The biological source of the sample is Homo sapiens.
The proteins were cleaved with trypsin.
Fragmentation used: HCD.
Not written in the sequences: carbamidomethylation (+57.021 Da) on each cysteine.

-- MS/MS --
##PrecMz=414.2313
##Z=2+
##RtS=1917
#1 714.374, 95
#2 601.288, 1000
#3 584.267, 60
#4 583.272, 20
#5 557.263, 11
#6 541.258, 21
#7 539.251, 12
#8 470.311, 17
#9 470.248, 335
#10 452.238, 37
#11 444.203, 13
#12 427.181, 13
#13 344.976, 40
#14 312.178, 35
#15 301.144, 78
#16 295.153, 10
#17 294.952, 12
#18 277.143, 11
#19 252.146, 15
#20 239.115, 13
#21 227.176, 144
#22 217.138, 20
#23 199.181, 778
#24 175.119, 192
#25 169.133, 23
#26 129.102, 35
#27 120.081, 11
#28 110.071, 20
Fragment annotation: 175.119: y1 +R | 312.178: y2 +H | 470.248: y4 +GT | 601.288: y5 +M | 714.374: y6 +I | 227.176: b2 +LI | 295.153: y2-NH3 | 452.238: y4-H2O | 583.272: y5-H2O | 584.267: y5-NH3 | 199.181: a2 | 239.115: int(TH) | 110.071: immonium H
Best match: LIMGTHR (0.99)
Chemical formula: C35H62N12O9S | Precursor error: -0.4 ppm | Share of listed intensity explained: 89% | Bonds covered: 5 of 6 | Taxon: Homo sapiens